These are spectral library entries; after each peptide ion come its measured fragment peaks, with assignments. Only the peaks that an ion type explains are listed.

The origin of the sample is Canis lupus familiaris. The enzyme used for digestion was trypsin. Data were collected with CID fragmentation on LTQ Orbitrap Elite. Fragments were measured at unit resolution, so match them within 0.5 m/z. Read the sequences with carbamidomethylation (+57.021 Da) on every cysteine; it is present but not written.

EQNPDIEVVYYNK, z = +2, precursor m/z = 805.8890
354.2 16% <b3-H2O>
424.3 18% <y3>
566.3 25% <b5-H2O>
569.4 24% <y4-H2O>
587.3 85% <y4>
588.4 26% <y4 isotope>
620.5 40% <y10 2+>
668.4 13% <y5-H2O>
677.7 46% <y11 2+>
679.3 41% <b6-H2O>
686.4 63% <y5>
687.4 27% <y5 isotope>
785.4 49% <y6>
786.5 21% <y6 isotope>
796.8 48% <parent-H2O 2+>
914.6 100% <y7>
915.6 20% <y7 isotope>
1006.5 54% <b9-H2O>
1007.6 14% <b9-H2O isotope>
1024.6 15% <b9>
1025.4 7% <b9 isotope>
1027.7 23% <y8>
1028.7 6% <y8 isotope>
1239.8 69% <y10>
1240.9 28% <y10 isotope>
1333.7 12% <b11-NH3>
1353.7 41% <y11>
1354.8 31% <y11 isotope>
ID confidence: firm

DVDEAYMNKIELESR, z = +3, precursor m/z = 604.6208
391.3 6% <y3>
459.2 3% <b4>
504.4 17% <y4>
505.4 4% <y4 isotope>
530.2 6% <b5>
531.1 2% <b5 isotope>
534.0 14% <b9 2+>
590.5 21% <b10 2+>
633.4 31% <y5>
634.4 6% <y5 isotope>
641.8 16% <y10 2+>
677.7 16% <y11 2+>
711.6 8% <b12 2+>
742.1 13% <y12 2+>
746.5 7% <y6>
799.7 100% <y13 2+>
938.4 2% <b8>
1066.6 3% <b9>
ID confidence: firm

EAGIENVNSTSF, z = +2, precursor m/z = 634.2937
253.2 27% <y2>
371.4 9% <b4>
500.3 21% <b5>
555.2 35% <y5>
614.4 19% <b6>
625.3 100% <parent-H2O 2+>
654.5 20% <y6>
768.5 27% <y7>
827.4 16% <b8>
879.4 15% <y8-H2O>
993.6 11% <y9-NH3>
998.6 11% <b10-NH3>
1015.6 20% <b10>
1067.6 7% <y10>
1120.6 8% <y11-H2O>
ID confidence: firm

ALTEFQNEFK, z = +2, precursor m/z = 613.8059
397.3 3% <b4-H2O>
415.3 2% <b4>
521.8 34% <y8 2+>
537.2 7% <y4>
562.4 4% <b5>
605.0 100% <parent-H2O 2+>
665.4 7% <y5>
690.4 4% <b6>
812.6 19% <y6>
813.5 8% <y6 isotope>
933.5 3% <b8>
934.5 2% <b8 isotope>
1042.6 10% <y8>
1063.5 2% <b9-NH3>
ID confidence: firm